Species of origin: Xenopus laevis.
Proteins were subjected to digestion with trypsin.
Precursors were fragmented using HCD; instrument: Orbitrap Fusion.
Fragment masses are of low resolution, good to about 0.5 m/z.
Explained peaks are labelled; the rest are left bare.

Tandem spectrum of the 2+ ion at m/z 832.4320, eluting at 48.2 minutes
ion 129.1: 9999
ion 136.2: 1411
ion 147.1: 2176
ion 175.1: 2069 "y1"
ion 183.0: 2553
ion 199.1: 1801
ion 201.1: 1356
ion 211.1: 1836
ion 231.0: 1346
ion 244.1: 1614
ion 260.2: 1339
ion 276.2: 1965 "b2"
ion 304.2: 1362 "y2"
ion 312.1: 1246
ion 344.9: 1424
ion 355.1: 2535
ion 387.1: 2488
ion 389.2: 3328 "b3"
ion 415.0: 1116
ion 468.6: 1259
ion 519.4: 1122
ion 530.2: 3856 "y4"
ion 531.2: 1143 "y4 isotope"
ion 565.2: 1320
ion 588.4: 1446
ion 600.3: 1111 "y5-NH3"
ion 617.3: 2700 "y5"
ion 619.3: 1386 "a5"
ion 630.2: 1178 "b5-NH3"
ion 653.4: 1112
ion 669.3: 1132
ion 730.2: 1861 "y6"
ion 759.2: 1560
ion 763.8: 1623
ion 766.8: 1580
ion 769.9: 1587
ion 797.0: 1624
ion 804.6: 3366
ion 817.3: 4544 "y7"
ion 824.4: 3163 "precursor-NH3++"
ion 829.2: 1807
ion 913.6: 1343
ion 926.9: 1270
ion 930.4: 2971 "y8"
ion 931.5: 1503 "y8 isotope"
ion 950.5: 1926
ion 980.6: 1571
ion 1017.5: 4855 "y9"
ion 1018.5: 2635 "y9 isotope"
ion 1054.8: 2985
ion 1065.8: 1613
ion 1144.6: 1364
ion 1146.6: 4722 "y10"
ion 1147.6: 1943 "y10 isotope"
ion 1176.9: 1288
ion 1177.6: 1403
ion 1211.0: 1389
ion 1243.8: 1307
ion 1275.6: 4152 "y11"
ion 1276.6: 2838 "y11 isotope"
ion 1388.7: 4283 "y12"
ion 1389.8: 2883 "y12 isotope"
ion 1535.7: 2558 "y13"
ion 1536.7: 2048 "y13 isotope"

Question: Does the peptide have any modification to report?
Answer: No, none.

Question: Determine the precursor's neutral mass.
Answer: M = (m/z − 1.00728) × 2 = 1662.849 Da.

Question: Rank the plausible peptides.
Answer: KFLEESLSLSPEER
Match confidence: 0.99